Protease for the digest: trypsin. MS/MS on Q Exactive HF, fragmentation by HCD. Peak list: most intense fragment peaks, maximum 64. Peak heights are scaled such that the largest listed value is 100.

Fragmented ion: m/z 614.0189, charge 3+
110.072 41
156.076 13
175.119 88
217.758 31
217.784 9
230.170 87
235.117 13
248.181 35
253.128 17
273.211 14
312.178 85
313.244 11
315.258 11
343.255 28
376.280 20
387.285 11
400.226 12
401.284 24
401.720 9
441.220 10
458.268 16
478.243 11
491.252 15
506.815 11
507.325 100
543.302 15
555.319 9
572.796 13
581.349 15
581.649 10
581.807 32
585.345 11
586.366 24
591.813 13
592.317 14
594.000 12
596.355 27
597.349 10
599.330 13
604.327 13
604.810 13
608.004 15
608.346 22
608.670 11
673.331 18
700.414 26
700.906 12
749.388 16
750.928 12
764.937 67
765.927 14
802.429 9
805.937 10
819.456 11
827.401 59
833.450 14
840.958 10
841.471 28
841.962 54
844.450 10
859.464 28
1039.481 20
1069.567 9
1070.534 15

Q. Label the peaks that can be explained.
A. 175.119 is y1, 312.178 is y2, 441.220 is y3, 827.401 is y7, 1039.481 is y9, 343.255 is b1, 401.284 is b3^2+, 507.325 is b5^2+, 700.414 is b9^2+, 764.937 is b10^2+, 315.258 is a1, 608.346 is parent-NH3^3+, 110.072 is imm(H), 230.170 is cleaved tag

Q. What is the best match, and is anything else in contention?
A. (tmt)-ITK(tmt)PDGTVEEHR (almost certain)

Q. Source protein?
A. HCLS1-associated protein X-1 (Hax1, Q7TSE9), residues 215 to 226.

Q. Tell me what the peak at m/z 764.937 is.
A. m/z: 764.937 | Ion: b10^2+ | Description: the first 10 residues (ITKPDGTVEE), charge 2+